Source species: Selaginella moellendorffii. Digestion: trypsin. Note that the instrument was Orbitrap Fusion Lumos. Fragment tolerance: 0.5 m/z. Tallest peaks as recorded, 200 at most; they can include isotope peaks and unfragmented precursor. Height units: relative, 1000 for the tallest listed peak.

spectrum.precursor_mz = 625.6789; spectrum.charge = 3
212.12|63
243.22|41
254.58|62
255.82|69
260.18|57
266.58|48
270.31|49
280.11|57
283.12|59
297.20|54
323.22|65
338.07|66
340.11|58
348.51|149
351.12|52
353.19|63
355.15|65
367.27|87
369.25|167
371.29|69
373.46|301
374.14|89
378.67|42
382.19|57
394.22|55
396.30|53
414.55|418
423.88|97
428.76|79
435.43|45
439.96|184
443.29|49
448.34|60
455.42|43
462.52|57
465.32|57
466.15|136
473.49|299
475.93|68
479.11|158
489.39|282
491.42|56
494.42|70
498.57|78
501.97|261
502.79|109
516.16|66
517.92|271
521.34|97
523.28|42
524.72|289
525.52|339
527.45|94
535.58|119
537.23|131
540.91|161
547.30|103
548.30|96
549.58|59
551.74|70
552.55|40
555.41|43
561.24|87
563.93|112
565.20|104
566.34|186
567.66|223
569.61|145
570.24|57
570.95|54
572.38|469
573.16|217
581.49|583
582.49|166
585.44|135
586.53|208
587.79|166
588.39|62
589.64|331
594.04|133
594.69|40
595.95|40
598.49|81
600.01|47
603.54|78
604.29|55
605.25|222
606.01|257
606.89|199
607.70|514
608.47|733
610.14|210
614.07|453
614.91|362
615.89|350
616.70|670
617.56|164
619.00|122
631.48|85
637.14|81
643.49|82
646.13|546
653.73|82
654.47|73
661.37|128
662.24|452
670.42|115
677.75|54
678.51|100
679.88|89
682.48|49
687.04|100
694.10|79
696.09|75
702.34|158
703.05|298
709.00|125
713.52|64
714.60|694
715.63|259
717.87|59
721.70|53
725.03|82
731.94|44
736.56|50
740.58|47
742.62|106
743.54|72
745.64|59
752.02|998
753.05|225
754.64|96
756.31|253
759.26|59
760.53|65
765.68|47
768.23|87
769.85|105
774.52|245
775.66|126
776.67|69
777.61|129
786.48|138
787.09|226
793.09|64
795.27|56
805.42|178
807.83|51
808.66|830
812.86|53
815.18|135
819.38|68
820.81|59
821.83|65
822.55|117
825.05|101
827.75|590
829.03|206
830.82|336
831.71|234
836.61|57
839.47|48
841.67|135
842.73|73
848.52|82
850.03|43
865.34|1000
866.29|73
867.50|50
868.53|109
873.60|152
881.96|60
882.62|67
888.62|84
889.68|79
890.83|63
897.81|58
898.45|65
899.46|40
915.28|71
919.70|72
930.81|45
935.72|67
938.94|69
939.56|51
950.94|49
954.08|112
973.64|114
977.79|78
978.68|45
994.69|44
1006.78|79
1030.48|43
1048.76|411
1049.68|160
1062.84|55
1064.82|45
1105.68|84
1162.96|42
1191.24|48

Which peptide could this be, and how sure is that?
GAHPELAEDGALEIVIIK [0.99]

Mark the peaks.
373.46 (y3+) | 414.55 (y7++) | 489.39 (b10++) | 581.49 (b12++) | 585.44 (y5+) | 646.13 (b13++) | 714.60 (y6+) | 715.63 (y6+ isotope) | 752.02 (b15++) | 805.42 (b8+ or y15++) | 808.66 (b16++) | 827.75 (y7+) | 865.34 (b17++) | 1048.76 (b11+) | 1049.68 (b11+ isotope)